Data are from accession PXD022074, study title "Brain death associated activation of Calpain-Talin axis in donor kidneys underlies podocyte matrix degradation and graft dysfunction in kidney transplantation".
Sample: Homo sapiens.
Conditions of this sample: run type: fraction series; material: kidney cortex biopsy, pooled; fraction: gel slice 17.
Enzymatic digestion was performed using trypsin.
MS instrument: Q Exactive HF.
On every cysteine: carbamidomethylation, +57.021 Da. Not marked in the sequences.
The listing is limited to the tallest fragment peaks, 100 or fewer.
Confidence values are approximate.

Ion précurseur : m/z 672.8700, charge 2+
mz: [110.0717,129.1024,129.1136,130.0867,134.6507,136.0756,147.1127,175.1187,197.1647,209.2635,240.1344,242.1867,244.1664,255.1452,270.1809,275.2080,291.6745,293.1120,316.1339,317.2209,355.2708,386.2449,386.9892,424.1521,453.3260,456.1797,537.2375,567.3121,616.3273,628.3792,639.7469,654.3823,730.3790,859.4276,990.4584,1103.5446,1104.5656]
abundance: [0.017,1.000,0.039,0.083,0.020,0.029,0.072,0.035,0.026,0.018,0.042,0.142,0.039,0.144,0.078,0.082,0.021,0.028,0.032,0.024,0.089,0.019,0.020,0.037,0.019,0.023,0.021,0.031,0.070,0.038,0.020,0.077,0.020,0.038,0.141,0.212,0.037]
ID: LKIMEYYEKK
Estimated confidence: 0.90
Close rivals: -
Modifications: none; Precursor error: +7.1 ppm; Matched intensity: 73%; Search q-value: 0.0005; Neutral mass: 1343.725 Da; Order not fixed by the main ion series: Y7-E8
Identified fragments: 147.11 is y1 | 275.21 is y2 | 567.31 is y4 | 730.38 is y5 | 859.43 is y6 | 990.46 is y7 | 1103.54 is y8 | 616.33 is y9 2+ | 242.19 is b2 | 355.27 is b3 | 129.10 is y1-H2O | 130.09 is y1-NH3 | 386.24 is y3-H2O | 424.15 is internal MEY | 456.18 is internal EYY | 537.24 is internal IMEY | 136.08 is imm(Y)